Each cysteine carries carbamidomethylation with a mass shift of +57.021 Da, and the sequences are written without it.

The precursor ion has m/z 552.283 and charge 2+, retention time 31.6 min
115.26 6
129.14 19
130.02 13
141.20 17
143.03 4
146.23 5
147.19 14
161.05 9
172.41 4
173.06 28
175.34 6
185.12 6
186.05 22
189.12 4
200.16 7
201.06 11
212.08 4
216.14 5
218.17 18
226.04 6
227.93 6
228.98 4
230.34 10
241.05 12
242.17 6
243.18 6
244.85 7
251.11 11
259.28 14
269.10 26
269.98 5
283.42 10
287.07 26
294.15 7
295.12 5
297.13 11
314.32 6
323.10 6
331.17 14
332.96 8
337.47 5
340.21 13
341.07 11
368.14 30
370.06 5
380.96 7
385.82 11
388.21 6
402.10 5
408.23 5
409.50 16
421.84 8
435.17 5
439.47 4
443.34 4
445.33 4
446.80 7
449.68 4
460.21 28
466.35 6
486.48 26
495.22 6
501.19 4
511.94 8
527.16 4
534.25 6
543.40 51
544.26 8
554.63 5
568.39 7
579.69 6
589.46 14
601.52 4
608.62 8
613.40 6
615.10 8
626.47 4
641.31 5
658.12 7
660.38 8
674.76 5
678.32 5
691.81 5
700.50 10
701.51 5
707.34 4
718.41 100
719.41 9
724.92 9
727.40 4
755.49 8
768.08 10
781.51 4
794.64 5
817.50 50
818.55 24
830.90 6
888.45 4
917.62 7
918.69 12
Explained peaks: {"129.14": "y1-H2O", "147.19": "y1", "186.05": "b3", "200.16": "y2-H2O", "201.06": "y2-NH3", "218.17": "y2", "259.28": "a4", "269.10": "b4-H2O", "287.07": "b4", "331.17": "y3", "368.14": "b5-H2O", "409.50": "y7^2", "460.21": "y4", "543.40": "prec-H2O^2", "589.46": "y5", "718.41": "y6", "719.41": "y6 iso1", "817.50": "y7", "818.55": "y7 iso1", "918.69": "y8"}
Interpretation: GGATVEEELAK
Estimated confidence: near certain
Other candidates: -
Modifications: none
Chemical formula: C46H78N12O19
Share of listed intensity explained: 47%
Cleavages seen: 8 of 10
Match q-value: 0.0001

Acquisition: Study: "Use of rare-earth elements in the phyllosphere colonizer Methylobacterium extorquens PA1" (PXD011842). The sample derives from Methylorubrum extorquens PA1. The sample: strain: PA1; material: bacterial cells; setting: in planta (Arabidopsis thaliana phyllosphere). Digestion of the proteins employed trypsin. Setup: Orbitrap Fusion, HCD. Expect fragment mass errors of up to 0.5 m/z.